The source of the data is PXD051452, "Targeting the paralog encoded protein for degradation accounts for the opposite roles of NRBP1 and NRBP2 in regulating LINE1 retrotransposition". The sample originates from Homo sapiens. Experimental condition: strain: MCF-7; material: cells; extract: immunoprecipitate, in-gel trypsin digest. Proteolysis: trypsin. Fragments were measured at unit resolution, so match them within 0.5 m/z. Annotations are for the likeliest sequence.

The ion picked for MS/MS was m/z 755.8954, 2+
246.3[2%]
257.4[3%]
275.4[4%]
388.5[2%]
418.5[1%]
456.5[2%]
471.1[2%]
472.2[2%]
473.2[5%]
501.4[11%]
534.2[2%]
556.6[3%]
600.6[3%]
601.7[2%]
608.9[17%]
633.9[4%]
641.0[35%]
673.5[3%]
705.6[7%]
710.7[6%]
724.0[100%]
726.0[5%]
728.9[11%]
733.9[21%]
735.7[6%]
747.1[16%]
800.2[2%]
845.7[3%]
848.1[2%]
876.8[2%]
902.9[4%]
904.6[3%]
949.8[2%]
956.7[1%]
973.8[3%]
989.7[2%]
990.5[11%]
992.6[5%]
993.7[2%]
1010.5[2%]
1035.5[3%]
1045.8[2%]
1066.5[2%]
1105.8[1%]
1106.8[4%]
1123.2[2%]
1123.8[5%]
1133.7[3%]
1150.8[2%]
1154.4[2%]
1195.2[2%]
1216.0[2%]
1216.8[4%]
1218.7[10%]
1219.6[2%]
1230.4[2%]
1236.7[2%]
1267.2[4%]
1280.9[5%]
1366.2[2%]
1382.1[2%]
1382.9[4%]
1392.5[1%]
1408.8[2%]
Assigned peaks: 275.4 is y2, 388.5 is y3, 501.4 is y4, 600.6 is y5, 990.5 is y8, 1133.7 is y9, 1280.9 is y10, 641.0 is y10^2+, 705.6 is y11^2+, 1010.5 is b8, 1236.7 is b10, 257.4 is y2-H2O, 992.6 is b8-H2O, 1218.7 is b10-H2O, 747.1 is parent-H2O^2+, 993.7 is b8-H2O 13C
Best match: TEM[Oxidation]E[Methyl]NEFVLIKK
Posterior probability: 0.85
Other candidates: none found
Theoretical neutral mass: 1509.7749 Da | Species: Homo sapiens | Neutral mass: 1509.776 Da